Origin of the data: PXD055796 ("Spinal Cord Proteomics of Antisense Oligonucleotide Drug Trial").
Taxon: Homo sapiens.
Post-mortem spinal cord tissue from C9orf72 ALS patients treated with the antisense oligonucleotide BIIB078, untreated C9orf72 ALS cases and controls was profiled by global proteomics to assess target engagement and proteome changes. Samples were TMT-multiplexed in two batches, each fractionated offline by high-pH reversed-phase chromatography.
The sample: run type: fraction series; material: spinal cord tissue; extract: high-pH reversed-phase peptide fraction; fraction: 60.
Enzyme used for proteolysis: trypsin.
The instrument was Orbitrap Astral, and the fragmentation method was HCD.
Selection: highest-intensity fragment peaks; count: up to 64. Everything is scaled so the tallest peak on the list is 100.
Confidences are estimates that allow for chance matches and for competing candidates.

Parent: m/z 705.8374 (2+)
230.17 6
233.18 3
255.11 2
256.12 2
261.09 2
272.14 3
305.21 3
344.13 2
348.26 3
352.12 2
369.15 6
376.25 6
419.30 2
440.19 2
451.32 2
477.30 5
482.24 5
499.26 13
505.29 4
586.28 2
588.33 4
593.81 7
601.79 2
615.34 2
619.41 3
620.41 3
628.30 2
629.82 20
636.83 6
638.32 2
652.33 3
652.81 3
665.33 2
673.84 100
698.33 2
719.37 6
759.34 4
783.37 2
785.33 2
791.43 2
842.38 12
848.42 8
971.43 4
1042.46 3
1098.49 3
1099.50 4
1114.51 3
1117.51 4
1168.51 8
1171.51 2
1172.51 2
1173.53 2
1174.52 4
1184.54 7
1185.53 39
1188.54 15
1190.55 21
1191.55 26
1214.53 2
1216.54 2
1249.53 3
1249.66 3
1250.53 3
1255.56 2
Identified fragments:
| m/z | ion |
|---|---|
| 272.14 | y2 +D[-18.0106]R |
| 499.26 | y4 +LN |
| 628.30 | y5 +E |
| 759.34 | y6 +M |
| 376.25 | b1 +[+304.2071]-A |
| 505.29 | b2 +E |
| 652.33 | b3 +M[+15.9949] |
| 783.37 | b4 +M |
| 255.11 | y2-NH3 |
| 369.15 | y3-NH3 |
| 482.24 | y4-NH3 |
| 842.38 | y7-CH4SO |
| 971.43 | y8-CH4SO |
| 588.33 | b3-CH4SO |
| 719.37 | b4-CH4SO |
| 848.42 | b5-CH4SO |
| 348.26 | a1 |
| 477.30 | a2 |
| 673.84 | p-CH4SO^2+ |
| 305.21 | cleaved tag |
Candidates, best first:
1) [+304.2071]-AEM[+15.9949]MELND[-18.0106]R (prob. 35%)
Measured neutral mass: 1409.660 Da